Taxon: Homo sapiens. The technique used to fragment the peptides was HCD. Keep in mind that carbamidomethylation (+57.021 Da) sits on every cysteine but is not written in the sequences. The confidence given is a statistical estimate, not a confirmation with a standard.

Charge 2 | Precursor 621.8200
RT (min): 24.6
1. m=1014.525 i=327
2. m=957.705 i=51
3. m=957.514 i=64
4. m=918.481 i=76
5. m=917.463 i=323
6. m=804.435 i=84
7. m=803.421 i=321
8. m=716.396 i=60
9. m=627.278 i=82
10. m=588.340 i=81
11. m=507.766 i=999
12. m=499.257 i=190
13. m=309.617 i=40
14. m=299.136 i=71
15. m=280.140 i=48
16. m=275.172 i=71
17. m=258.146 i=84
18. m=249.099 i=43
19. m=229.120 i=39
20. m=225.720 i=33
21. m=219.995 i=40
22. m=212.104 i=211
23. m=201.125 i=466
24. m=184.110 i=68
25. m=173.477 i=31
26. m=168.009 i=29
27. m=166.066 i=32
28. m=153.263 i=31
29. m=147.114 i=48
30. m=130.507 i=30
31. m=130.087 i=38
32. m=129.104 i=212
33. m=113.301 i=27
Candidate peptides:
1) DLPNSQEALQK | highly likely, 90%
Share of listed intensity explained: 85%
Bonds covered: 7 of 10
Source protein: Putative hydrolase DDAH2 (DDAH2, O95865)
Protein positions: 241-251
Precursor neutral mass: 1241.625 Da
Stretches of unproven order: D1-L2, E7-L9
Assignments:
1. m=1014.525 i=327 [y_9]
2. m=957.705 i=51 [unassigned]
3. m=957.514 i=64 [unassigned]
4. m=918.481 i=76 [unassigned]
5. m=917.463 i=323 [y_8]
6. m=804.435 i=84 [unassigned]
7. m=803.421 i=321 [y_7]
8. m=716.396 i=60 [y_6]
9. m=627.278 i=82 [PNSQEA internal]
10. m=588.340 i=81 [y_5]
11. m=507.766 i=999 [y_9^2]
12. m=499.257 i=190 [y_9-NH3^2]
13. m=309.617 i=40 [unassigned]
14. m=299.136 i=71 [PNS internal]
15. m=280.140 i=48 [unassigned]
16. m=275.172 i=71 [y_2]
17. m=258.146 i=84 [y_2-NH3]
18. m=249.099 i=43 [unassigned]
19. m=229.120 i=39 [b_2]
20. m=225.720 i=33 [unassigned]
21. m=219.995 i=40 [unassigned]
22. m=212.104 i=211 [PN internal]
23. m=201.125 i=466 [a_2]
24. m=184.110 i=68 [PN-CO internal]
25. m=173.477 i=31 [unassigned]
26. m=168.009 i=29 [unassigned]
27. m=166.066 i=32 [unassigned]
28. m=153.263 i=31 [unassigned]
29. m=147.114 i=48 [y_1]
30. m=130.507 i=30 [unassigned]
31. m=130.087 i=38 [y_1-NH3]
32. m=129.104 i=212 [y_1-H2O]
33. m=113.301 i=27 [unassigned]